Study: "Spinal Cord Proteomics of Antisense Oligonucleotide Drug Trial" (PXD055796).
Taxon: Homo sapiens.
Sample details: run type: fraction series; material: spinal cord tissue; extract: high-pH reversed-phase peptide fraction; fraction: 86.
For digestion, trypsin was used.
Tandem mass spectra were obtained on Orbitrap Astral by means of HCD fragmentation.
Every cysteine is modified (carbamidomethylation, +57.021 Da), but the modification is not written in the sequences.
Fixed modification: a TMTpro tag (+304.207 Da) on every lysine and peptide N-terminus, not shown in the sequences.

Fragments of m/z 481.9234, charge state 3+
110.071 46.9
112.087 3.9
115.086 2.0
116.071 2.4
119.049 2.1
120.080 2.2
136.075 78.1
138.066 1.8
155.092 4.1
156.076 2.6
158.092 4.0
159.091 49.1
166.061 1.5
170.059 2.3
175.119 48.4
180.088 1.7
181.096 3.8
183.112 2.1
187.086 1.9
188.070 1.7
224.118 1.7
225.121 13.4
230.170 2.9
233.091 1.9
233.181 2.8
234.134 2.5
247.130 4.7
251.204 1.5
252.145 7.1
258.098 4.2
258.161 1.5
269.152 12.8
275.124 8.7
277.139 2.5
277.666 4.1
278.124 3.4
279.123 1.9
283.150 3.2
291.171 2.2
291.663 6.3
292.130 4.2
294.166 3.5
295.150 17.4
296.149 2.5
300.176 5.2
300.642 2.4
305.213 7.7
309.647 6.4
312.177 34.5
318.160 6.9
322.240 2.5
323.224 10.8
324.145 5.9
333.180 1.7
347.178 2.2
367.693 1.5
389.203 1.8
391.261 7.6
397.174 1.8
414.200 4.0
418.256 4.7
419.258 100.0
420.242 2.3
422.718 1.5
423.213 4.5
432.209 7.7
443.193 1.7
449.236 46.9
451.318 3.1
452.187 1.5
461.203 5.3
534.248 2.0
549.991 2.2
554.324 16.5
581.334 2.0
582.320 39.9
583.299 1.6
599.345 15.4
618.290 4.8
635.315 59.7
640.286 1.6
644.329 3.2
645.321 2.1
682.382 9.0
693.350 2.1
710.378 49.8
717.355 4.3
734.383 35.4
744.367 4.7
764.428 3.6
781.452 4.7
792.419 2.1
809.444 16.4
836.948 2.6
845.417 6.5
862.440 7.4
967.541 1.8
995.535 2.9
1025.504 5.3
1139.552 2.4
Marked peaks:
- imm(H), 110.071
- imm(R-NH3), 112.087
- imm(Y), 136.075
- y1-NH3+, 158.092
- imm(W), 159.091
- y1+, 175.119
- y3++, 225.121
- int(HH-CO), 247.130
- int(HH), 275.124
- int(YQ), 292.130
- y2-H2O+, 294.166
- y2-NH3+, 295.150
- int(WH-CO), 296.149
- whole tag, 305.213
- y4-NH3++, 309.647
- y2+, 312.177
- y4++, 318.160
- int(WH), 324.145
- y5++, 367.693
- a1+, 391.261
- b1+, 419.258
- y6-NH3++, 423.213
- y3-NH3+, 432.209
- y3+, 449.236
- int(WHH), 461.203
- a2+, 554.324
- b2+, 582.320
- y4-NH3+, 618.290
- y4+, 635.315
- a3+, 682.382
- b3-NH3+, 693.350
- b3+, 710.378
- y5-NH3+, 717.355
- y5+, 734.383
- a4+, 781.452
- b4-NH3+, 792.419
- b4+, 809.444
- y6-NH3+, 845.417
- y6+, 862.440
- y7+, 1025.504
Ranked matches:
- NYQVWHHR, probability 99%
Mods: only the fixed ones
Bonds covered: 7 of 7
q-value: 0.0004
From protein: Protein farnesyltransferase/geranylgeranyltransferase type-1 subunit alpha (FNTA, P49354)
Measured neutral mass: 1442.748 Da
Residues whose order the peaks leave open: none